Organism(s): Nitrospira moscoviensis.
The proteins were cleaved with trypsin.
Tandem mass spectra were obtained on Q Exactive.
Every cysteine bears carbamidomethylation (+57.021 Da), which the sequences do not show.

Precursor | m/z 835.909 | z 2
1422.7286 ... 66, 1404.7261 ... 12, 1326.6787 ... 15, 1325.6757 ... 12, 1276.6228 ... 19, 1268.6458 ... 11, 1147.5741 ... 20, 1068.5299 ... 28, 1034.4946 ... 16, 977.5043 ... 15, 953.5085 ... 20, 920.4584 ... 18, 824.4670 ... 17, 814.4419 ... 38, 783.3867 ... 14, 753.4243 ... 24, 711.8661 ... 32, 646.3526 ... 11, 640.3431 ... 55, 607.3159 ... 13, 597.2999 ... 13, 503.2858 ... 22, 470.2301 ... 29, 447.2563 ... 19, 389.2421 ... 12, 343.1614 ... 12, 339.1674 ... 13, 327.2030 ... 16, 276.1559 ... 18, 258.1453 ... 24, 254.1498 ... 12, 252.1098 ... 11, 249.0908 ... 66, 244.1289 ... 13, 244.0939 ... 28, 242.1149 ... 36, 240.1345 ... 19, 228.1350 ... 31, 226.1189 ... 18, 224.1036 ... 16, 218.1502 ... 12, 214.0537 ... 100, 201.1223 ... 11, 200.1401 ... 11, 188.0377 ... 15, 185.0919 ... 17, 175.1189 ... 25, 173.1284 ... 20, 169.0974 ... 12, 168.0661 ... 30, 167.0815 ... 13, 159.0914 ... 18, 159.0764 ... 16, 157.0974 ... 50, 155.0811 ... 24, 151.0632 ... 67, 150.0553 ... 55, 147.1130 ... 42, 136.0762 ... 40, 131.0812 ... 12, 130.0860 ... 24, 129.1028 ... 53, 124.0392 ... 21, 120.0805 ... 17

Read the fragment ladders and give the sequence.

The precursor m/z of 835.909 at charge 2+ translates to a neutral mass of 1669.803 Da.

y ions: C-terminus first, starting mass water plus a proton (19.018):
y1 147.1130: +128.0952 = K
y2 276.1559: +129.0429 = E
y3 389.2421: +113.0862 = L/I
y4 503.2858: +114.0437 = N
y5 640.3431: +137.0573 = H
y6 753.4243: +113.0812 = L/I
y7 824.4670: +71.0427 = A
y8 953.5085: +129.0415 = E
y9 1068.5299: +115.0214 = D
y11 1268.6458: +200.1159 = a gap consistent with L/I + S, or T + V
y12 1325.6757: +57.0299 = G
y13 1422.7286: +97.0529 = P
Intact peptide (MH+) less the final y ion: 248.08 = a gap consistent with M(+15.99) + T

Combined: [248.08]PG[200.1159]DEALHNLEK. These steps give only the mass of each gap. I and L are not distinguished.

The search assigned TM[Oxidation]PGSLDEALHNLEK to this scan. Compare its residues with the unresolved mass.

248.08 Da is TM[Oxidation], whose residues add up to 248.083.
200.1159 Da is SL, whose residues add up to 200.116.
Calculated mass 1669.798 Da; observed 1669.803 Da.

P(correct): 99%
Identified fragments:
147.11: y1
276.16: y2
389.24: y3
503.29: y4
640.34: y5
753.42: y6
824.47: y7
953.51: y8
1068.53: y9
1268.65: y11
1325.68: y12
1422.73: y13
711.87: y13(2+)
249.09: b2
129.10: y1-H2O
130.09: y1-NH3
258.15: y2-H2O
1404.73: y13-H2O
185.09: b2-CH4SO
339.17: b4-CH4SO
224.10: internal-PGS-H2O
242.11: internal-PGS
1326.68: y12 13C
Probable co-eluting peptide: ASLNQVQIAIDKEDYPAAQTQAK/3 at m/z 834.77, with b2 159.08, y2 218.15, y4 447.26, y6 646.35, y8 814.44, y9 977.50